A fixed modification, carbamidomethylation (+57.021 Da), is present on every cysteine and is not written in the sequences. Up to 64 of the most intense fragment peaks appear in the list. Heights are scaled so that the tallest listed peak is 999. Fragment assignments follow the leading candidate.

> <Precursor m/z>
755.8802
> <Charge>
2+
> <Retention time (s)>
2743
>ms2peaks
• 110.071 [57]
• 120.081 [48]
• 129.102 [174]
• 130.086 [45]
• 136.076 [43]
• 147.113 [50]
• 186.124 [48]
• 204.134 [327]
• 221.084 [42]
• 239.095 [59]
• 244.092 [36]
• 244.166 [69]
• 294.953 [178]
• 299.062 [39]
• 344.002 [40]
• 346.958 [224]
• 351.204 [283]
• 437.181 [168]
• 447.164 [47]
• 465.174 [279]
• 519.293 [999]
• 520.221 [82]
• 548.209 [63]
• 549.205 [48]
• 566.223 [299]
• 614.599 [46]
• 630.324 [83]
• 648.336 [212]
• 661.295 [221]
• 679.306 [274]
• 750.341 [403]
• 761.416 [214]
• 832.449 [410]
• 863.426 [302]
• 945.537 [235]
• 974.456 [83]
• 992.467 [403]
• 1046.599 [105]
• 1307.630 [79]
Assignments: 147.11 y1, 204.13 y2, 351.20 y3, 519.29 y5, 648.34 y6, 761.42 y7, 832.45 y8, 945.54 y9, 1046.60 y10, 465.17 b4, 566.22 b5, 679.31 b6, 750.34 b7, 863.43 b8, 992.47 b9, 1307.63 b12, 129.10 y1-H2O, 130.09 y1-NH3, 186.12 y2-H2O, 630.32 y6-H2O, 447.16 b4-H2O, 548.21 b5-H2O, 661.30 b6-H2O, 974.46 b9-H2O, 437.18 a4, 110.07 immonium H, 120.08 immonium F
ID: [-17.0265]-QESHTLALEPAFGK
Conf.: confident, 99%
Formula: C68H103N17O22
Precursor mass error: -0.3 ppm
Backbone bonds with an ion: 9 of 13
Organism: Homo sapiens
Order taken from the database: Q1-H4, P10-A11

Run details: Organism(s): Homo sapiens. The fragments were produced by HCD.